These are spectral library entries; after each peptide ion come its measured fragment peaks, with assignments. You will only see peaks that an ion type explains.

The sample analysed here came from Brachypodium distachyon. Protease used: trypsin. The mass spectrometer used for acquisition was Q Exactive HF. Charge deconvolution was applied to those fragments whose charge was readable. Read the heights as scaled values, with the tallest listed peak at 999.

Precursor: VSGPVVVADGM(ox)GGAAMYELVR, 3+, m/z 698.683
136.076:192[imm Y] 159.113:212[a(2)] 169.098:110[b(2)-H2O] 175.119:523[y(1)] 199.142:78[internal VV]
274.121:94[internal AAM] 274.188:154[y(2)] 313.185:91[a(4)] 323.172:89[b(4)-H2O] 341.183:234[b(4)]
387.271:237[y(3)] 412.256:141[a(5)] 422.238:166[b(5)-H2O] 440.250:221[b(5)] 516.315:494[y(4)]
521.308:92[b(6)-H2O] 539.317:488[b(6)] 638.383:164[b(7)] 679.377:999[y(5)] 810.412:465[y(6)]
881.453:613[y(7)] 1066.532:396[y(10)]
Est. probability: 0.99